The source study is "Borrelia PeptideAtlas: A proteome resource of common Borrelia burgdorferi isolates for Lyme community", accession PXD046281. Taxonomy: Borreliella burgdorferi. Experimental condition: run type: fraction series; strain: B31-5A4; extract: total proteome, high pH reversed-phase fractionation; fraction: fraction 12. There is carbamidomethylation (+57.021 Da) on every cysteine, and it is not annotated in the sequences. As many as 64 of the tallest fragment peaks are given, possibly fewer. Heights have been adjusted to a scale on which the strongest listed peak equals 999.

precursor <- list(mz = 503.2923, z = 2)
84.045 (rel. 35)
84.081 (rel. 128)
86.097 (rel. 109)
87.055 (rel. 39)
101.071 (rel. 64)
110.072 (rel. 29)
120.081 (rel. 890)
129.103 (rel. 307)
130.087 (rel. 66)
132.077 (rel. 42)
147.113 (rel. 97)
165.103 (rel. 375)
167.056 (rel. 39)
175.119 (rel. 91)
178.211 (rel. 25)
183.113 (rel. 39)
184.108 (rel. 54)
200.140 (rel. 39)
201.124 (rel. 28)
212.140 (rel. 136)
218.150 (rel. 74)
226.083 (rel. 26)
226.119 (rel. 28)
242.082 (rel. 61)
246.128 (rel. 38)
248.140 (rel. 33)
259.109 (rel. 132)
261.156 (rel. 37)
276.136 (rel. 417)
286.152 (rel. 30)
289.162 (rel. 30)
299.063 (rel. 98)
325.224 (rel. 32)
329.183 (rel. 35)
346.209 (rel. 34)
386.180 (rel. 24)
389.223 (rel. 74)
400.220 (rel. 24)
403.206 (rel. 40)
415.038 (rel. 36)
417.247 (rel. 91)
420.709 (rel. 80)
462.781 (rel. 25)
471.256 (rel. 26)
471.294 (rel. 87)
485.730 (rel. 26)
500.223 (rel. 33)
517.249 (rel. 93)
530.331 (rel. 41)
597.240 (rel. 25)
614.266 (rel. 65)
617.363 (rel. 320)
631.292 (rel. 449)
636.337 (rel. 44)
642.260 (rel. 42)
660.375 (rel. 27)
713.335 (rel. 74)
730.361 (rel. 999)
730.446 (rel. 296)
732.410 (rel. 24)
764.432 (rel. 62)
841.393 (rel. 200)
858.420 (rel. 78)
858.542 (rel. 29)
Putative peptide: M(+15.99)KISIAQAK (0.99)
Chemical formula: C43H80N12O13S; Theoretical neutral mass: 1004.5689 Da; Cleavages seen: 8 of 8
Assigned peaks:
ion	m/z
Imm-Q-NH3	84.045
Imm-K-NH3	84.081
Imm-L/I	86.097
Imm-Q	101.071
y1-H2O	129.103
y1-NH3	130.087
y1	147.113
y2-H2O	200.140
y2-NH3	201.124
b2-CH4SO	212.140
y2	218.150
a2	248.140
b2-NH3	259.109
b2	276.136
b3-CH4SO	325.224
y3-NH3	329.183
y3	346.209
b3	389.223
y4-NH3	400.220
y4	417.247
p-CH4SO^2+	471.294
y5	530.331
y6	617.363
b6	660.375
y7	730.446
y8	858.542